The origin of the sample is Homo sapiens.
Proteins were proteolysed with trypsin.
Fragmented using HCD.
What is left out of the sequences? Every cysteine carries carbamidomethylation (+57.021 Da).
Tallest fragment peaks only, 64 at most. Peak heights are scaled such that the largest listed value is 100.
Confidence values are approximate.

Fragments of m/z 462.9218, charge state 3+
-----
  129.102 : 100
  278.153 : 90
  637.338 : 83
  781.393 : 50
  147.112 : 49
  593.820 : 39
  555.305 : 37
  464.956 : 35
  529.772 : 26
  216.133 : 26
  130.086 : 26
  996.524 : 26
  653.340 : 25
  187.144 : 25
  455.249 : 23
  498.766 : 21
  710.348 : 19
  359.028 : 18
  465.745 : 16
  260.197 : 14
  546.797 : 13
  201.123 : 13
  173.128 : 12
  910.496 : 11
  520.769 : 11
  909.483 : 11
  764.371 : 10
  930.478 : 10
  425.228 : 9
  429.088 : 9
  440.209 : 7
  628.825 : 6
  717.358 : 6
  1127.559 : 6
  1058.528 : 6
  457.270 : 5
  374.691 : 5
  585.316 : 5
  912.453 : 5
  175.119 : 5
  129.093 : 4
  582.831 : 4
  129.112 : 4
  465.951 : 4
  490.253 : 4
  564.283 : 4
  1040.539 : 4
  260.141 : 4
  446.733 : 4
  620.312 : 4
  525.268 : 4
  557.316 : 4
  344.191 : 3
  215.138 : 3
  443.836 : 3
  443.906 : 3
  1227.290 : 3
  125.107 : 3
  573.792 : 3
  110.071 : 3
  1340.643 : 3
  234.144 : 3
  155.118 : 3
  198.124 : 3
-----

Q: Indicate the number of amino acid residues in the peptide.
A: Number of residues: 12.

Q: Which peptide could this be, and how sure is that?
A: LSKQGRPLNDMK [99%]

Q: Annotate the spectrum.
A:
129.102: y(1)-H2O
129.112: immonium R
130.086: y(1)-NH3
147.112: y(1)
173.128: a(2)
198.124: int SK-H2O
201.123: b(2)
216.133: int SK
260.141: y(2)-H2O
278.153: y(2)
344.191: int SKQ
425.228: y(11) 3+
440.209: int PLND
457.270: b(4)
465.745: y(8) 2+
520.769: y(9)-H2O 2+
529.772: y(9) 2+
546.797: b(10)-NH3 2+
555.305: b(10) 2+
585.316: y(10)-NH3 2+
593.820: y(10) 2+
620.312: y(5)
628.825: y(11)-NH3 2+
637.338: y(11) 2+
717.358: y(6)
930.478: y(8)
1040.539: y(9)-H2O
1058.528: y(9)